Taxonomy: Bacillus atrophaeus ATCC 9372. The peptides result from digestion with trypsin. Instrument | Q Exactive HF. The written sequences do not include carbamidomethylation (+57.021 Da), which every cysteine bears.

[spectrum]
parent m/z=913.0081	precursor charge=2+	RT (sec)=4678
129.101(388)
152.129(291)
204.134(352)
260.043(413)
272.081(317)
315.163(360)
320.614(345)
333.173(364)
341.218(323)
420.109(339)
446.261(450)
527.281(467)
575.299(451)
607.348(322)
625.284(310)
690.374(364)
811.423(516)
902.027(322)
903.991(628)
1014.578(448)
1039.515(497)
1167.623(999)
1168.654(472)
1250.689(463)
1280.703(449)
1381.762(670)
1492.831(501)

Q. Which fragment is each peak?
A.
204.134 y(2)+ +GK
333.173 y(3)+ +E
446.261 y(4)+ +I
575.299 y(5)+ +E
811.423 y(7)+ +HV
1039.515 y(9)+ +DL
1167.623 y(10)+ +K
1280.703 y(11)+ +I
1381.762 y(12)+ +T
1014.578 b(10)+
1250.689 b(12)+ +HV
690.374 b(13)++ +E
1492.831 b(14)+ +I
129.101 y(1)-H2O+
315.163 y(3)-H2O+
527.281 b(6)-H2O+
903.991 p-H2O++

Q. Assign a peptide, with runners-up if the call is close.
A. AASTLTIKDLHVEIEGK
Match probability: 0.99

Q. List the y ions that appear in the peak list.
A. y2, y3, y4, y5, y7, y9, y10, y11 and y12.

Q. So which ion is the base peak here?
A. The annotation at m/z 1167.623 is y(10)+, which stands for the last 10 residues (KDLHVEIEGK), charge 1+.

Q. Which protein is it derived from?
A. YurY (BATR1942_14270, A0ABN3ZCF9), residues 2 to 18.